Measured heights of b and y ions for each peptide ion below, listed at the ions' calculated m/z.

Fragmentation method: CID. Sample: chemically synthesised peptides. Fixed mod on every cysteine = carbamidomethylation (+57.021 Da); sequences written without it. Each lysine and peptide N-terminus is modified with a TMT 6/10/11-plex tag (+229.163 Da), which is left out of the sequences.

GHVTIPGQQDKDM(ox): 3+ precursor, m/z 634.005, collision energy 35
312.687[3] [b_4 2+]  369.229[3] [b_5 2+]  417.755[1] [b_6 2+]  424.251[3] [b_2]
441.215[2] [y_5 2+]  510.295[3] [b_8 2+]  523.319[6] [b_3]  574.325[8] [b_9 2+]
582.282[100] [y_8 2+]  624.367[6] [b_4]  737.451[45] [b_5]  738.882[19] [y_11 2+]
753.365[6] [y_4]  810.467[4] [b_11 2+]  867.981[1] [b_12 2+]  881.424[4] [y_5]
1019.584[1] [b_8]  1066.504[2] [y_7]  1163.556[7] [y_8]

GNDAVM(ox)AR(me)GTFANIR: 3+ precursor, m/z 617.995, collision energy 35
175.119[2] [y_1]  287.192[2] [b_1]  288.203[4] [y_2]  401.235[4] [b_2]
402.246[3] [y_3]  473.283[7] [y_4]  474.772[3] [y_8 2+]  510.291[11] [y_9 2+]
516.262[95] [b_3]  537.782[6] [b_8 2+]  566.293[5] [b_9 2+]  587.299[34] [b_4]
620.352[3] [y_5]  633.343[2] [y_11 2+]  668.861[100] [y_12 2+]  686.367[29] [b_5]
690.351[11] [b_11 2+]  721.399[14] [y_6]  726.375[18] [y_13 2+]  778.421[44] [y_7]
783.396[62] [y_14 2+]  833.402[9] [b_6]  839.433[36] [b_14 2+]  904.440[7] [b_7]

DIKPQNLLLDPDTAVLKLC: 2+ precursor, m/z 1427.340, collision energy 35
649.390[4] [y_3]  762.474[6] [y_4]  804.990[2] [b_10 2+]  815.539[29] [b_3]
861.543[3] [y_5]  911.030[2] [b_12 2+]  932.580[2] [y_6]  1033.628[28] [y_7]
1040.651[3] [b_5]  1148.655[2] [y_8]  1154.693[8] [b_6]  1198.703[3] [y_17 2+]
1245.707[100] [y_9]  1255.245[22] [y_18 2+]  1267.777[11] [b_7]  1281.777[23] [b_17 2+]
1338.319[26] [b_18 2+]  1360.734[9] [y_10]  1380.861[11] [b_8]  1473.818[7] [y_11]
1493.946[11] [b_9]  1586.902[4] [y_12]  1608.973[90] [b_10]  1699.987[2] [y_13]
1814.030[1] [y_14]  1821.052[13] [b_12]

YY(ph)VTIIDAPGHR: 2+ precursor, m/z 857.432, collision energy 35
312.178[1] [y_2]  393.234[5] [b_1]  466.252[8] [y_4]  490.270[1] [y_9 2+]
537.289[97] [y_5]  636.263[5] [b_2]  652.316[10] [y_6]  735.332[8] [b_3]
765.400[13] [y_7]  770.376[2] [b_11 2+]  836.379[8] [b_4]  878.484[3] [y_8]
949.463[9] [b_5]  979.532[7] [y_9]  1062.547[11] [b_6]  1078.600[4] [y_10]
1177.574[100] [b_7]  1248.611[10] [b_8]  1321.630[3] [y_11]  1539.745[6] [b_11]

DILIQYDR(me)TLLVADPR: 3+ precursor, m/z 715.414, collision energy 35
272.172[64] [y_2]  345.197[1] [b_1]  392.240[2] [y_7 2+]  458.281[6] [b_2]
527.822[5] [y_9 2+]  571.365[7] [b_3]  585.336[1] [y_10 2+]  666.867[1] [y_11 2+]
670.388[14] [y_6]  681.385[1] [b_9 2+]  730.896[1] [y_12 2+]  737.927[1] [b_10 2+]
783.472[4] [y_7]  787.438[1] [y_13 2+]  794.469[5] [b_11 2+]  812.508[6] [b_5]
843.981[100] [y_14 2+]  879.522[2] [b_13 2+]  884.520[2] [y_8]  900.523[5] [y_15 2+]
937.035[100] [b_14 2+]  975.571[3] [b_6]  985.562[1] [b_15 2+]  1090.598[25] [b_7]

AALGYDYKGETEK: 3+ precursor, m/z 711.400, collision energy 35
301.207[5] [b_1]  372.244[7] [b_2]  376.276[7] [y_1]  485.328[4] [b_3]
505.318[2] [y_2]  542.350[3] [b_4]  575.348[6] [y_6 2+]  606.366[6] [y_3]
656.879[100] [y_7 2+]  670.884[14] [b_8 2+]  699.395[5] [b_9 2+]  735.409[1] [y_4]
763.916[12] [b_10 2+]  792.430[12] [y_5]  795.924[3] [y_9 2+]  814.440[3] [b_11 2+]
820.440[43] [b_6]  824.435[15] [y_10 2+]  878.962[8] [b_12 2+]  880.977[14] [y_11 2+]
916.496[16] [y_12 2+]  983.504[1] [b_7]  1312.751[1] [y_7]

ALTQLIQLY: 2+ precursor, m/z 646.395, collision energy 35
295.165[26] [y_2]  414.291[4] [b_2]  423.224[35] [y_3]  536.308[9] [y_4]
756.482[39] [b_5]  869.566[100] [b_6]  997.624[87] [b_7]

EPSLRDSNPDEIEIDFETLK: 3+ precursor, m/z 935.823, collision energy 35
359.213[13] [b_1]  360.229[2] [y_4 2+]  376.276[16] [y_1]  406.745[2] [b_5 2+]
456.266[2] [b_2]  464.258[14] [b_6 2+]  489.360[9] [y_2]  507.775[2] [b_7 2+]
543.298[3] [b_3]  547.818[1] [y_7 2+]  564.796[9] [b_8 2+]  590.407[21] [y_3]
613.322[2] [b_9 2+]  656.382[3] [b_4]  670.836[56] [b_10 2+]  719.450[15] [y_4]
735.357[23] [b_11 2+]  790.917[1] [y_11 2+]  791.899[13] [b_12 2+]  812.483[4] [b_5]
839.443[2] [y_12 2+]  856.420[46] [b_13 2+]  866.518[50] [y_5]  896.464[1] [y_13 2+]
912.962[10] [b_14 2+]  927.510[2] [b_6]  970.476[100] [b_15 2+]  981.545[30] [y_6]
997.494[2] [y_15 2+]  1014.542[1] [b_7]  1044.010[17] [b_16 2+]  1075.544[1] [y_16 2+]
1094.630[23] [y_7]  1108.531[28] [b_17 2+]  1128.585[5] [b_8]  1132.086[1] [y_17 2+]
1159.055[10] [b_18 2+]  1175.602[1] [y_18 2+]  1215.597[14] [b_19 2+]  1223.672[29] [y_8]
1225.637[3] [b_9]  1336.756[7] [y_9]  1340.664[4] [b_10]  1465.799[16] [y_10]
1469.707[2] [b_11]  1582.791[4] [b_12]  1677.878[2] [y_12]  1711.834[2] [b_13]
1878.953[3] [y_14]  1939.945[1] [b_15]

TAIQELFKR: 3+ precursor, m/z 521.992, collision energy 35
175.119[7] [y_1]  266.692[2] [y_2 2+]  331.218[6] [b_1]  340.226[2] [y_3 2+]
396.768[100] [y_4 2+]  402.255[12] [b_2]  461.290[4] [y_5 2+]  515.339[27] [b_3]
532.377[2] [y_2]  581.861[8] [y_7 2+]  617.379[20] [y_8 2+]  643.398[14] [b_4]
679.445[2] [y_3]  695.429[53] [b_8 2+]  772.440[48] [b_5]  792.529[2] [y_4]
885.524[6] [b_6]  1032.593[4] [b_7]  1049.630[2] [y_6]

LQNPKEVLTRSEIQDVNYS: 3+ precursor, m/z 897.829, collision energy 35
343.254[2] [b_1]  471.313[2] [b_2]  520.337[2] [b_5 2+]  584.858[8] [b_6 2+]
585.356[8] [b_3]  634.392[6] [b_7 2+]  656.312[4] [y_11 2+]  690.934[6] [b_8 2+]
741.458[4] [b_9 2+]  819.509[8] [b_10 2+]  838.394[2] [y_7]  863.025[100] [b_11 2+]
927.546[12] [b_12 2+]  984.088[16] [b_13 2+]  1039.666[2] [b_5]  1048.117[16] [b_14 2+]
1054.469[6] [y_9]  1105.631[51] [b_15 2+]  1111.087[4] [y_17 2+]  1155.165[31] [b_16 2+]
1175.116[2] [y_18 2+]  1212.187[47] [b_17 2+]  1267.777[14] [b_7]

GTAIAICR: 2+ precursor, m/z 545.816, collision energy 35
175.119[19] [y_1]  260.139[1] [y_4 2+]  287.192[10] [b_1]  316.681[2] [y_5 2+]
335.150[5] [y_2]  388.239[13] [b_2]  448.234[7] [y_3]  459.276[26] [b_3]
519.271[18] [y_4]  572.361[42] [b_4]  632.355[12] [y_5]  643.398[100] [b_5]
703.392[20] [y_6]  756.482[80] [b_6]  804.440[10] [y_7]  916.512[25] [b_7]

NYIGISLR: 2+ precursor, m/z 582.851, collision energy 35
175.119[17] [y_1]  344.213[50] [b_1]  375.235[17] [y_3]  507.276[50] [b_2]
545.341[50] [y_5]  620.361[67] [b_3]  658.425[50] [y_6]  677.382[67] [b_4]
790.466[100] [b_5]  821.488[50] [y_7]  877.498[67] [b_6]  990.582[17] [b_7]

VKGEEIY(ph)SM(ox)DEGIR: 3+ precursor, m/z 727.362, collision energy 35
288.203[3] [y_2]  329.239[7] [b_1]  343.752[4] [b_2 2+]  345.224[19] [y_3]
372.263[4] [b_3 2+]  436.784[40] [b_4 2+]  474.267[79] [y_4]  501.305[47] [b_5 2+]
557.847[26] [b_6 2+]  589.294[3] [y_5]  590.241[2] [y_9 2+]  679.362[82] [b_7 2+]
686.497[10] [b_2]  719.284[1] [y_11 2+]  736.329[1] [y_6]  743.518[2] [b_3]
796.396[9] [b_9 2+]  823.361[12] [y_7]  853.909[100] [b_10 2+]  872.561[4] [b_4]
918.431[17] [b_11 2+]  926.424[17] [y_13 2+]  946.941[18] [b_12 2+]  1001.603[4] [b_5]
1003.483[20] [b_13 2+]  1066.391[5] [y_8]  1114.687[1] [b_6]  1179.475[6] [y_9]
1494.582[1] [y_12]

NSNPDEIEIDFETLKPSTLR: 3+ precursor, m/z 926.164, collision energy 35
344.213[8] [b_1]  389.251[2] [y_3]  431.245[7] [b_2]  465.800[5] [y_6 2+]
476.283[3] [y_4]  522.342[7] [y_7 2+]  545.288[35] [b_3]  573.336[98] [y_5]
637.388[5] [y_9 2+]  642.341[4] [b_4]  710.922[100] [y_10 2+]  757.368[39] [b_5]
768.435[10] [y_11 2+]  824.977[17] [y_12 2+]  886.410[39] [b_6]  889.498[13] [y_13 2+]
930.593[8] [y_6]  946.041[12] [y_14 2+]  999.494[18] [b_7]  1010.562[34] [y_15 2+]
1043.677[12] [y_7]  1068.075[3] [y_16 2+]  1102.578[90] [b_15 2+]  1116.602[39] [y_17 2+]
1128.537[28] [b_8]  1144.725[18] [y_8]  1151.104[2] [b_16 2+]  1173.623[8] [y_18 2+]
1194.620[2] [b_17 2+]  1217.139[15] [y_19 2+]  1241.621[10] [b_9]  1245.144[6] [b_18 2+]
1273.768[19] [y_9]  1301.686[17] [b_19 2+]  1356.648[42] [b_10]  1420.836[9] [y_10]
1503.716[4] [b_11]  1535.863[11] [y_11]  1632.759[6] [b_12]  1648.947[5] [y_12]
1733.807[2] [b_13]  1777.990[3] [y_13]  1846.891[2] [b_14]